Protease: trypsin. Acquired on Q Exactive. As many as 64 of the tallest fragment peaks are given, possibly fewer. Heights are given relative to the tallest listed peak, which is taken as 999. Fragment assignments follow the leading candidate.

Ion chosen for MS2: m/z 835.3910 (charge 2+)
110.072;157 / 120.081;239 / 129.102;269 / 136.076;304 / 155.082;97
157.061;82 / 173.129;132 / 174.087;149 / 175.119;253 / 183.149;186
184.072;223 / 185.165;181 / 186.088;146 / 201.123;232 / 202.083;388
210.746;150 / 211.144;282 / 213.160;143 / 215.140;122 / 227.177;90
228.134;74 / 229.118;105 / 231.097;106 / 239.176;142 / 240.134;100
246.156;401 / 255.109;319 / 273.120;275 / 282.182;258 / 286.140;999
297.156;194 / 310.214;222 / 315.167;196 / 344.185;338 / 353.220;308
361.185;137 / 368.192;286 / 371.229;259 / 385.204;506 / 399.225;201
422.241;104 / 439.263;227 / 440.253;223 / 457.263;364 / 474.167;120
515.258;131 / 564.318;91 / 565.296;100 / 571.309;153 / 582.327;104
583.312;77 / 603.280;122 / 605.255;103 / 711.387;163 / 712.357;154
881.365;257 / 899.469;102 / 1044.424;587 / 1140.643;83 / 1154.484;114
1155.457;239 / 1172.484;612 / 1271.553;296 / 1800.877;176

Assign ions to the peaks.
175.119: y1, 246.156: y2, 361.185: y3, 605.255: y5, 881.365: y7, 1044.424: y8, 1172.484: y9, 1271.553: y10, 286.140: b3, 399.225: b4, 1154.484: y9-H2O, 1155.457: y9-NH3, 371.229: a4, 120.081: imm(F), 136.076: imm(Y)

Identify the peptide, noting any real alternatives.
IGDLVQYFEEDDAR (confidence 99%)

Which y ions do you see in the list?
y1, y2, y3, y5, y7, y8, y9 and y10.

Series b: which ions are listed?
b3 and b4.

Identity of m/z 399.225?
The ion observed at m/z 399.225 is b4. It represents the first 4 residues (IGDL), charge 1+.

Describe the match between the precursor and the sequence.
The deviation from the calculated m/z of 835.3888 is +2.6 ppm.